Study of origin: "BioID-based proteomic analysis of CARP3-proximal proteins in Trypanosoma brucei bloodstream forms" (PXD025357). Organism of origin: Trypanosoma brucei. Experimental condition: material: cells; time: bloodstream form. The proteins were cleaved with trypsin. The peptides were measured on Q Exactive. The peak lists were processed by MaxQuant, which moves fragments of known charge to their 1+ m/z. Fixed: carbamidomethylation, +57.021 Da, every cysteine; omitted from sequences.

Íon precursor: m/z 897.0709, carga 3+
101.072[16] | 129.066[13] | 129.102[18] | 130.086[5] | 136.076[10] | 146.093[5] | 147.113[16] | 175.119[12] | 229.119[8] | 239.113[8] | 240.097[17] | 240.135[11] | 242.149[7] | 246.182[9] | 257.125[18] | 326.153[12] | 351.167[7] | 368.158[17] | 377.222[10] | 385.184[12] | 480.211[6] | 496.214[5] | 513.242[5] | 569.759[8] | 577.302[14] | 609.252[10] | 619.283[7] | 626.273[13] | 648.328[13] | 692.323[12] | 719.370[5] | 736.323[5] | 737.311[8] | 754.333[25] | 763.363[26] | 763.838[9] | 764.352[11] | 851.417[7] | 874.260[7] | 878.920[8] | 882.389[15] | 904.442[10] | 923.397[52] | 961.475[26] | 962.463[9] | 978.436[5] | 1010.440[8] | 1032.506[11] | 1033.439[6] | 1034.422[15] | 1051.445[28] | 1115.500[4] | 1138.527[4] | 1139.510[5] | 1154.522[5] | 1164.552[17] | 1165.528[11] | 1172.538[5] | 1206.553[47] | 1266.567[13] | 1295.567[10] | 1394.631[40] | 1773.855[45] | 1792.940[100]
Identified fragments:
y8: 923.40
b11: 1394.63
y9: 1051.45
y7: 763.36
b6: 754.33
y1-18: 129.10
internal QQ: 257.13
y10: 1164.55
y1: 147.11
imm(Q): 101.07
y9-17: 1034.42
b7: 882.39
y5: 577.30
b10: 1266.57
b5: 626.27
y6: 692.32
internal QQQ: 385.18
b2: 240.14
y3: 377.22
b5-17: 609.25
y11: 1295.57
y2: 246.18
b6-17: 737.31
b8: 1010.44
b9^2: 569.76
internal LQ: 242.15
b3-18: 351.17
b4-18: 480.21
y9-18: 1033.44
b6-18: 736.32
internal QQQQ: 513.24
y1-17: 130.09
b9: 1138.53
First choice: (pyro)-QKEEQQQQQQQMLQCADAEMVK
How sure: 0.99
Not ruled out: none
Formula: C108H177N33O41S3; Theoretical neutral mass: 2688.1942 Da; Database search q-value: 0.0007; Protein's organism: Trypanosoma brucei; Neutral mass: 2688.191 Da; Residues the ladder does not order: Q1-K2, E3-Q5, A18-E19